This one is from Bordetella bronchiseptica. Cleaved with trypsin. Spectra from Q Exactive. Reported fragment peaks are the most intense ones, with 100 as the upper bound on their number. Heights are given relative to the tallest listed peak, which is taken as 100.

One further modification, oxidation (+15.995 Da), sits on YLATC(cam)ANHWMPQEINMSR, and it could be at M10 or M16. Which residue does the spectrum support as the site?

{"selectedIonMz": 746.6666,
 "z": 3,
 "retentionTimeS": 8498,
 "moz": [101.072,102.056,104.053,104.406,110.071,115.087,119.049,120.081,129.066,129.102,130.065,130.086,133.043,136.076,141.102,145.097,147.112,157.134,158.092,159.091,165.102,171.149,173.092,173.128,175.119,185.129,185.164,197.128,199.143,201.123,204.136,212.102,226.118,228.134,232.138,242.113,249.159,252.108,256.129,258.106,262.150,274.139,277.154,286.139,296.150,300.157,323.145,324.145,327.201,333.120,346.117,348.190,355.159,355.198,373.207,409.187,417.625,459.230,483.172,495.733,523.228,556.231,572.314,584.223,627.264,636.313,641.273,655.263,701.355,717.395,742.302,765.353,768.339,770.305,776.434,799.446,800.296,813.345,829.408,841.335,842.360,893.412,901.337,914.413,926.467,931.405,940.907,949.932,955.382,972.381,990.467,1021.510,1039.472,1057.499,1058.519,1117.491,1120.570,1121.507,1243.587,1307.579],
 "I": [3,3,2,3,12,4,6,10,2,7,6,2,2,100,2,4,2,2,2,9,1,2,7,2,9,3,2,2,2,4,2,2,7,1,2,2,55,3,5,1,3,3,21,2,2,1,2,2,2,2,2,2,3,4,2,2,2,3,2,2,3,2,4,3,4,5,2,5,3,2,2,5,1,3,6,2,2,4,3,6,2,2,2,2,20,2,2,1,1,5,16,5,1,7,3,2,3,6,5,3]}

Evidence: y5 at 636.313, y6 at 765.353 and y8 at 990.467. Fits M16. Does not fit M10. Site = M16; peptide = YLATC(cam)ANHWMPQEINM(ox)SR.

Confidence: high, 99%
Matched peaks: 136.076 immonium Y | 249.159 a2 | 277.154 b2 | 926.467 y8-CH4SO | 990.467 y8 | 110.071 immonium H | 159.091 immonium W | 175.119 y1 | 226.118 internal PQ | 173.092 internal AT | 1121.507 y9 | 636.313 y5 | 1243.587 y10-CH4SO | 765.353 y6 | 572.314 y5-CH4SO | 145.097 internal AT-CO | 252.108 internal NH | 1307.579 y10 | 459.230 y4-CH4SO | 701.355 y6-CH4SO | 262.150 y2 | 523.228 y4 | 355.159 internal PQE | 102.056 immonium E | 101.072 immonium Q | 185.129 internal LA | 348.190 b3 | 133.043 immonium C(cam) | 324.145 internal HW | 157.134 internal LA-CO | 893.412 y7 | 483.172 internal C(cam)ANH | 104.053 immonium M | 296.150 internal HW-CO | 495.733 y8 2+ | 323.145 internal ANH | 931.405 b8 | 1117.491 b9 | 346.117 internal C(cam)AN | 158.092 y1-NH3 | 333.120 internal ATC(cam) | 409.187 y3 | 258.106 internal QE | 228.134 internal IN